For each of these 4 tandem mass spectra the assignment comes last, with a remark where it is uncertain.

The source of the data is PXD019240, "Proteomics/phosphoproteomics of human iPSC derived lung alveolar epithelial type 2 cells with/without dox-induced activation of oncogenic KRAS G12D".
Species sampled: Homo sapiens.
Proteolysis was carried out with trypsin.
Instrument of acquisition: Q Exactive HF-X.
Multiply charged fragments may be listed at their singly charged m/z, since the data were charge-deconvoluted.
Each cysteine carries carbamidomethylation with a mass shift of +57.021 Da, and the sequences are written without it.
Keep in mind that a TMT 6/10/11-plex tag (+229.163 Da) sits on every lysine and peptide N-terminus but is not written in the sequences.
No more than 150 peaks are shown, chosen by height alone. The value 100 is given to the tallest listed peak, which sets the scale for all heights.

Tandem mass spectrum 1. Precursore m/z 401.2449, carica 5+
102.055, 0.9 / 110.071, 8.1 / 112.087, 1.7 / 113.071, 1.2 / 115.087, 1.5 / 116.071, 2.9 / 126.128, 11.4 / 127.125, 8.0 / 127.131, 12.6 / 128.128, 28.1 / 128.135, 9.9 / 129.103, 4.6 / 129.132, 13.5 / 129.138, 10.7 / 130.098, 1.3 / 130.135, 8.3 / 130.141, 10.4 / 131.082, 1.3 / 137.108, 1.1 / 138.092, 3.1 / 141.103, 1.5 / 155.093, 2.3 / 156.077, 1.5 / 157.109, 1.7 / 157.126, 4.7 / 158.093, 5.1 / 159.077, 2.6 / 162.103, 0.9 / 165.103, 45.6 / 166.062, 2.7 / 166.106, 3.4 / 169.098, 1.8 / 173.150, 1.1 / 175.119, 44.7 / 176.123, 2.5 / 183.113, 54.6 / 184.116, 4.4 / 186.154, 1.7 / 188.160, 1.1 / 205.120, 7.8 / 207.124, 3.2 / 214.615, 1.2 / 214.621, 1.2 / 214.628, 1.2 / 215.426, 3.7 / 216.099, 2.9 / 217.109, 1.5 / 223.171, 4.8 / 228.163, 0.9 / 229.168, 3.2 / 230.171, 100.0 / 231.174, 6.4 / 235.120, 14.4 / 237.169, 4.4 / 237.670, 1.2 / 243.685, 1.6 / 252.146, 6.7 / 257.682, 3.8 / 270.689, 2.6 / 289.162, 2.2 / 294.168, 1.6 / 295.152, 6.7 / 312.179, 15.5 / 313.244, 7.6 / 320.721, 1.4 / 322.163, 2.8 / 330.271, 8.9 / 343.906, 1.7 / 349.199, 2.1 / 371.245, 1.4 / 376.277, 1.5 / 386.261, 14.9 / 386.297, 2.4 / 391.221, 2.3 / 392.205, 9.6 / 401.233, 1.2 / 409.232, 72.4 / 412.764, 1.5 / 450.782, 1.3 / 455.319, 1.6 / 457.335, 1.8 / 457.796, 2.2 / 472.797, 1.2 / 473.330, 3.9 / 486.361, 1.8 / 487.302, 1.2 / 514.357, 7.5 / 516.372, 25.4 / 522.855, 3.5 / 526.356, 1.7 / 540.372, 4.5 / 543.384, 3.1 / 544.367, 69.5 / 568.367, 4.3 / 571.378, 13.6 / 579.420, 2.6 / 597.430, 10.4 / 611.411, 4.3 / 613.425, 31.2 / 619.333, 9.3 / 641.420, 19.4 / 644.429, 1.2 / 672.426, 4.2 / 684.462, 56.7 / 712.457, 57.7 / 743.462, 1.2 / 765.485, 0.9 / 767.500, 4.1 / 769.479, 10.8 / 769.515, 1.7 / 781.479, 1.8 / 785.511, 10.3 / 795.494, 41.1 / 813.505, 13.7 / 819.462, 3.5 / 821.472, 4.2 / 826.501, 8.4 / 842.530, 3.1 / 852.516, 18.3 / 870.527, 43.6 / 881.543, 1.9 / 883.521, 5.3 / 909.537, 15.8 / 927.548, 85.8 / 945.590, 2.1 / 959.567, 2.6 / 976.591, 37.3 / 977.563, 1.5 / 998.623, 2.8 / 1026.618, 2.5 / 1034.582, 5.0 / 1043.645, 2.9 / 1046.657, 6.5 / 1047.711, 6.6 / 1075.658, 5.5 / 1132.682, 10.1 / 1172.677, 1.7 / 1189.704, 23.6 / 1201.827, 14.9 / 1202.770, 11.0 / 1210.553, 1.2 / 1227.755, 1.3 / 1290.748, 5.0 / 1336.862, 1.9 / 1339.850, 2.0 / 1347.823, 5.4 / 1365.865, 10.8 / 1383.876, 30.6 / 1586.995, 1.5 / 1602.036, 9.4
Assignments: no ion series assigned
Putative peptide: unidentified
Neutral mass: 2001.188 Da

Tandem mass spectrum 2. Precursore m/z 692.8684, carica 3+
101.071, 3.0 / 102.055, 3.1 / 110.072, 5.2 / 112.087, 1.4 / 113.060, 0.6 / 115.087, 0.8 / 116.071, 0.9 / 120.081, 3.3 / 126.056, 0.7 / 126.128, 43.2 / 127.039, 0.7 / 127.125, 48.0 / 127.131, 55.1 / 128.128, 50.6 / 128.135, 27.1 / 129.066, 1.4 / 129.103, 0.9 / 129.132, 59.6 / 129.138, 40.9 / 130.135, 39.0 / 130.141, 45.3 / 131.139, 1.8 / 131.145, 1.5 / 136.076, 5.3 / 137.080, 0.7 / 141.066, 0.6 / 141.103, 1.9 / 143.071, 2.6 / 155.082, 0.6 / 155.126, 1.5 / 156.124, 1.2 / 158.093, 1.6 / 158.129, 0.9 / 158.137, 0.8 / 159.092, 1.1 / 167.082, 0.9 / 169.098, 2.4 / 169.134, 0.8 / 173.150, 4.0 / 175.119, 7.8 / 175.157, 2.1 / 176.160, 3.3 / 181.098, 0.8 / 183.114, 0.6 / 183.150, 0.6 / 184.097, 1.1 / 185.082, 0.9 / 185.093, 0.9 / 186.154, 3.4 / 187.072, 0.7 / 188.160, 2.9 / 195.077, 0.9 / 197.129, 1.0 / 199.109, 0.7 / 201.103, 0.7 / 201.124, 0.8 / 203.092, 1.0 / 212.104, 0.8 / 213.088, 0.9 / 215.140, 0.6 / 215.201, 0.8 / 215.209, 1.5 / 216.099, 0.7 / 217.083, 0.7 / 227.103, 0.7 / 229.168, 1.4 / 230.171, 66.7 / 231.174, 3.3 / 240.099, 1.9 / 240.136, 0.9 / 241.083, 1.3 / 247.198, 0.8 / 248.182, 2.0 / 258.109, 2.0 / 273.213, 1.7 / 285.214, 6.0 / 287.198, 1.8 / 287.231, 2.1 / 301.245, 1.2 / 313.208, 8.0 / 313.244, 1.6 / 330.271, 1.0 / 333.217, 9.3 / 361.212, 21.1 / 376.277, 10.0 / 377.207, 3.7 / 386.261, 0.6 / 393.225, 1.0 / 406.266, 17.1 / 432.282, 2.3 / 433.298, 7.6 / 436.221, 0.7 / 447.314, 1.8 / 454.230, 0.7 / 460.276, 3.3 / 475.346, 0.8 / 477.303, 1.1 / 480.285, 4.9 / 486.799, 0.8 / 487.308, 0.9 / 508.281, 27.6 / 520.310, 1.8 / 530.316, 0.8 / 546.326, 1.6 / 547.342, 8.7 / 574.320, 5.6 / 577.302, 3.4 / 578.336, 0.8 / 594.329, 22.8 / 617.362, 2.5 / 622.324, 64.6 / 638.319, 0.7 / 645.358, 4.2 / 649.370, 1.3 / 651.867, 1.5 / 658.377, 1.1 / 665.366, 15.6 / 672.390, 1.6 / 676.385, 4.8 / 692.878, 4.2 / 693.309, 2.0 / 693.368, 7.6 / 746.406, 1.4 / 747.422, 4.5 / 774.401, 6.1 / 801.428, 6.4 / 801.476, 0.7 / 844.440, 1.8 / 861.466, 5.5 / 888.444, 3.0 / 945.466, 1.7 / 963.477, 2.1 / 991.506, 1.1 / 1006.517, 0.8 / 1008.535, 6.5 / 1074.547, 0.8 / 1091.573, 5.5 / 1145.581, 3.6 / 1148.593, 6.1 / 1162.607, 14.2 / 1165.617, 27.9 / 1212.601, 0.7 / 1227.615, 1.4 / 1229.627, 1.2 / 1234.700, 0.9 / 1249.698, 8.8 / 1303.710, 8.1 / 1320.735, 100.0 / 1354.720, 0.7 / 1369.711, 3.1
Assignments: no ion series assigned
Putative peptide: unknown
Neutral mass: 2075.583 Da

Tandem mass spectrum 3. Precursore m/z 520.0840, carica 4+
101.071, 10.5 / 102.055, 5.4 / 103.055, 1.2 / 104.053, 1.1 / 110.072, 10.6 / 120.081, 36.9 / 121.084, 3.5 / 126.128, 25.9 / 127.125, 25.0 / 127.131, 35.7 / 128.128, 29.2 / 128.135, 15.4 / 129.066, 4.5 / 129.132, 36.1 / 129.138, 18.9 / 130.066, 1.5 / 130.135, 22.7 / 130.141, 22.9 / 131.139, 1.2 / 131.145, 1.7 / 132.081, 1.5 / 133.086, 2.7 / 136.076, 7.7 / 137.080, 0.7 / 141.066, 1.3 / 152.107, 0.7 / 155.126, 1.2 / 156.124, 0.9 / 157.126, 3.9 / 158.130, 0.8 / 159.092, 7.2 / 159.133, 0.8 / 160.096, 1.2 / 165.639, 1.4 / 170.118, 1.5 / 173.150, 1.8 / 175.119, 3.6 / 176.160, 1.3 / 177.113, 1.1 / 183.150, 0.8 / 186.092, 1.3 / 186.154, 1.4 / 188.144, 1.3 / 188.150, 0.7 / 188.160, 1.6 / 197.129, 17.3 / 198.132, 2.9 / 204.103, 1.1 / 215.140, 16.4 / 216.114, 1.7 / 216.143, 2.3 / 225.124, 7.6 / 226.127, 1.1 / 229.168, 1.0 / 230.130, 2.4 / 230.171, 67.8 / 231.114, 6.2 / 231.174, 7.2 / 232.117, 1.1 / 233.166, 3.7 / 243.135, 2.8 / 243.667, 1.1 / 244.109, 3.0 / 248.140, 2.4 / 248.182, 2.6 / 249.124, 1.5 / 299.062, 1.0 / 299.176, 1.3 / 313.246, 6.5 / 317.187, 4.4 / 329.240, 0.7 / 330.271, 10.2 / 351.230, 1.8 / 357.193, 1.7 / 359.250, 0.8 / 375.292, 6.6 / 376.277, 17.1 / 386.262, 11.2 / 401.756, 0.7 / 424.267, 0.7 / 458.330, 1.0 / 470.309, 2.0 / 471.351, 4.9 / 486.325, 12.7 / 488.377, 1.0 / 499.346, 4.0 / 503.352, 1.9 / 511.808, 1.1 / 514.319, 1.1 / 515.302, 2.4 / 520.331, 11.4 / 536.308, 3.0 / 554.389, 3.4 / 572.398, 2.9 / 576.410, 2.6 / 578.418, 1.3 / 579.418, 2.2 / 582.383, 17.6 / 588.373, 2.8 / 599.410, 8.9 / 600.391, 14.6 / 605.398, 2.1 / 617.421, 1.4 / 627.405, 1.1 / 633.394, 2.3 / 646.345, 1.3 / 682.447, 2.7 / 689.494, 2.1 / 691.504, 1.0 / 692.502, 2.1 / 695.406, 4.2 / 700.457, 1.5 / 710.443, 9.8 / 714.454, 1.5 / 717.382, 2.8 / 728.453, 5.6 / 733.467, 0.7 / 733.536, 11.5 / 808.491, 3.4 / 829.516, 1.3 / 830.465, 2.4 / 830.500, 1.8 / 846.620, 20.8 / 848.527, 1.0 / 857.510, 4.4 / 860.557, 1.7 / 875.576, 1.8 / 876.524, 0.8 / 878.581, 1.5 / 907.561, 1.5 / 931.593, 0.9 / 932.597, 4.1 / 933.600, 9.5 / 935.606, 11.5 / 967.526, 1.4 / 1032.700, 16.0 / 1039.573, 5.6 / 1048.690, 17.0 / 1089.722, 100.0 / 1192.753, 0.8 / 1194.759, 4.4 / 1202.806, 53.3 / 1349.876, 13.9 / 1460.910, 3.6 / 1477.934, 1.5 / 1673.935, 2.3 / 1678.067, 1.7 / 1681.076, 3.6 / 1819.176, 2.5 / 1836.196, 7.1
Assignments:
whole tag 230.171
tag reporter 129.132
tag reporter 127.131
tag reporter 128.128
tag reporter 126.128
tag reporter 127.125
tag reporter 130.141
tag reporter 130.135
tag reporter 129.138
b4-H2O 582.383
y1 376.277
tag reporter 128.135
b4 600.391
y2 733.536
whole tag M+1 231.174
y7-NH3 1460.910
a4 572.398
tag reporter 131.145
y7 1477.934
tag reporter 131.139
y1-NH3 359.250
Putative peptide: GITVTKNDGKK
Confidence: 0.35
Next best: other (0.65)
Neutral mass: 2076.307 Da

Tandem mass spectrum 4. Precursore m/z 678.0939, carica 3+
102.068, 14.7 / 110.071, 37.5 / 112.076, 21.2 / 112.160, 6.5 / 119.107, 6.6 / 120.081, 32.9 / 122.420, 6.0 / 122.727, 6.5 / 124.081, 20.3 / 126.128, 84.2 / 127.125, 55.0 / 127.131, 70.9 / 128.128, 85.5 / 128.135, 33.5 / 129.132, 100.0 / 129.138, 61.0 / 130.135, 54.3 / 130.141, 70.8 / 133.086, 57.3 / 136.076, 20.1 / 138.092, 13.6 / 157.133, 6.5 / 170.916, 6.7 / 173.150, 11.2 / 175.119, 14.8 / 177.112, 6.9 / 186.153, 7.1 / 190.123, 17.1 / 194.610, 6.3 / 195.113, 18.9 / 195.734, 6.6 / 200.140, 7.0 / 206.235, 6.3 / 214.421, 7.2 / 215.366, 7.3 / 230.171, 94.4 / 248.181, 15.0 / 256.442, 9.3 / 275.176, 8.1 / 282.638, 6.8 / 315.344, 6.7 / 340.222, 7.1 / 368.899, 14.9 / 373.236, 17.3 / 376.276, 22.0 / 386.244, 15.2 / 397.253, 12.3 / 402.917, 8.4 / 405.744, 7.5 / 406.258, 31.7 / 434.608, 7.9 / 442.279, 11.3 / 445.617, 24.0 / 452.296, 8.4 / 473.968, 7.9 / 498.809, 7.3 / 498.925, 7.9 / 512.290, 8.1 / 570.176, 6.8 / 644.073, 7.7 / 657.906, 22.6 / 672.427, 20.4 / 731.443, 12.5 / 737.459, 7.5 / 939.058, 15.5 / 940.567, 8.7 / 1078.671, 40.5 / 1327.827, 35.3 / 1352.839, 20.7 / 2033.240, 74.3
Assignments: no ion series assigned
Putative peptide: unknown
Neutral mass: 2031.260 Da